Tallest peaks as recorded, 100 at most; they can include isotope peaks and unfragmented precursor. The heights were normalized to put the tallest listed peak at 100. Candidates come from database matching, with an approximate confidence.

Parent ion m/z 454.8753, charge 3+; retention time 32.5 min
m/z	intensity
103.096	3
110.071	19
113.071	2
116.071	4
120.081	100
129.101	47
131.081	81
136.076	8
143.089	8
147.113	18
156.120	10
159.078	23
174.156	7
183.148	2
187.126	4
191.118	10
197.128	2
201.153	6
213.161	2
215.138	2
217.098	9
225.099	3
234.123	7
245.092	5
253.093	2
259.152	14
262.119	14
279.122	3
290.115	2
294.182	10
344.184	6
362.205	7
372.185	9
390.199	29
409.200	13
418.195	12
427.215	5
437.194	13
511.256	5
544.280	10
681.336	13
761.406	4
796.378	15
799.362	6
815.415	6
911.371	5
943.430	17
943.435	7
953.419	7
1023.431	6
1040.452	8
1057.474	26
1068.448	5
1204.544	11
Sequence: SAFNFDHSYFK (prob. 0.99)
Modified residues: none
Chemical formula: C65H83N15O18
Explained intensity: 62%
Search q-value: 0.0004
Precursor neutral mass: 1361.604 Da
Residues the ladder does not order: S1-A2, F5-D6, S8-Y9
Fragment assignments:
  147.11 y1
  294.18 y2
  544.28 y4
  681.34 y5
  943.43 y7
  1057.47 y8
  1204.54 y9
  159.08 b2
  129.10 y1-H2O
  1040.45 y8-NH3
  131.08 a2
  225.10 int HS
  234.12 int FN-CO
  253.09 int DH
  262.12 int FN
  110.07 immonium H
  120.08 immonium F
  136.08 immonium Y

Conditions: Digested with trypsin.